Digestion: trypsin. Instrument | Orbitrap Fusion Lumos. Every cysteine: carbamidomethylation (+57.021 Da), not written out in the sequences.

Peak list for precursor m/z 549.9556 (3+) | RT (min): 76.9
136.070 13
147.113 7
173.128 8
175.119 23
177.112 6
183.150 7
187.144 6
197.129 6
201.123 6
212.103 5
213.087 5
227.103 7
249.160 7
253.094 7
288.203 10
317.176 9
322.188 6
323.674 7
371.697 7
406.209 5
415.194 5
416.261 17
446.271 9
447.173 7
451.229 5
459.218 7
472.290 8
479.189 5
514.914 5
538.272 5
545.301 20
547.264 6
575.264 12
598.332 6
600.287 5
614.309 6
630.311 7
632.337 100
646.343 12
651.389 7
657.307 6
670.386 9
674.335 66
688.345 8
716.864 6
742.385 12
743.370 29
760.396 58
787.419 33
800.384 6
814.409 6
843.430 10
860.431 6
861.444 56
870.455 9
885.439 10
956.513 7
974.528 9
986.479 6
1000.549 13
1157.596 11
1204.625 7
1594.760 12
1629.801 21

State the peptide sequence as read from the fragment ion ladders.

Since the precursor at m/z 549.9556 has charge 3+, its neutral mass is 1646.845 Da.

With water plus a proton (19.018) as the starting point, the y ladder from the C-terminus reads:
y1 175.119: +156.101 = R
y2 288.203: +113.084 = L/I
y3 416.261: +128.058 = Q
y4 545.301: +129.040 = E
y5 632.337: +87.036 = S
y6 760.396: +128.059 = Q
y7 861.444: +101.048 = T
y8 974.528: +113.084 = L/I
From the end of the y ladder to the whole peptide (MH+): 673.32 = a gap (residues unknown)

From a start of one proton (1.007), the b ions read from the N-terminal end:
b ion 575.264: +574.257 = a gap (residues unknown)
b ion 674.335: +99.071 = V
b ion 787.419: +113.084 = L/I

These steps get as far as {574.257}VLTQSEQLR, leaving the gaps open. L = Leu or Ile.

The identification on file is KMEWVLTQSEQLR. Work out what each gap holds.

- KMEW: calculated 574.257, observed 574.257
Peptide mass: 1646.845 Da (calculated).

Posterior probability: 0.99
Identified fragments: 632.337 y(5) | 674.335 b(5) | 760.396 y(6) | 861.444 y(7) | 787.419 b(6) | 743.370 y(6)-NH3 | 175.119 y(1) | 545.301 y(4) | 416.261 y(3) | 575.264 b(4) | 646.343 a(5) | 742.385 y(6)-H2O | 288.203 y(2) | 843.430 y(7)-H2O | 974.528 y(8) | 870.455 b(7)-H2O | 956.513 y(8)-H2O | 371.697 y(6)-H2O 2+ | 447.173 int. MEW | 657.307 b(5)-NH3